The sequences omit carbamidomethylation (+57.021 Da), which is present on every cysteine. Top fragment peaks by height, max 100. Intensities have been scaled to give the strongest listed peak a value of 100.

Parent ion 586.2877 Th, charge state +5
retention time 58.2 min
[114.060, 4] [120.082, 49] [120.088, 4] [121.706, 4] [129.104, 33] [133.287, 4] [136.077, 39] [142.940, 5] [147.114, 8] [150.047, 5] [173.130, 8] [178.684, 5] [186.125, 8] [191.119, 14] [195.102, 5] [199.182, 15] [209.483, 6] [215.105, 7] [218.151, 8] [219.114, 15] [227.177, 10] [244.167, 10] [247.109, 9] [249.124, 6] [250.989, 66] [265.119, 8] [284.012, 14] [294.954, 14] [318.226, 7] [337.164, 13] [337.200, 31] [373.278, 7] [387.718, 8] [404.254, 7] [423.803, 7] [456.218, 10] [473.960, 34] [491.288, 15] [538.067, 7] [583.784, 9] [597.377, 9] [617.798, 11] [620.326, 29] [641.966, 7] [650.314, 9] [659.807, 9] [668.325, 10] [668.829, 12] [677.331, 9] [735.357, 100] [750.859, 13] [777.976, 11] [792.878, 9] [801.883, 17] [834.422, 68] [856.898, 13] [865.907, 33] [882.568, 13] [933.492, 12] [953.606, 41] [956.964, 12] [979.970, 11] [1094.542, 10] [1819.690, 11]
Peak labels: {"y7": 735.36, "y8": 834.42, "F immonium": 120.08, "Y immonium": 136.08, "b15++": 865.91, "y1-H2O": 129.10, "y6": 620.33, "y5": 491.29, "b13++": 750.86, "b15-H2O++": 856.90, "b12-H2O++ M+1": 668.83, "y9": 933.49, "b11-H2O++": 617.80, "b12-H2O++": 668.33, "b12++": 677.33, "b14-NH3++": 792.88, "YT-H2O internal": 247.11, "y2": 218.15, "YT internal": 265.12, "b2": 186.13, "y1": 147.11, "y4": 404.25, "VD internal": 215.11, "TF internal": 249.12}
Sequence: GKPVHHFM[Oxidation]NTSTFTEYTVVDESSVAK, good, 90%
Molecular formula: C129H195N33O43S
Bond coverage: 12 of 25
From protein: All-trans-retinol dehydrogenase [NAD(+)] ADH7 (ADH7, P40394)
Organism: Homo sapiens
Observed mass: 2926.402 Da

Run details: Organism of origin: Homo sapiens. Proteins were proteolysed with trypsin. Fragmentation = HCD.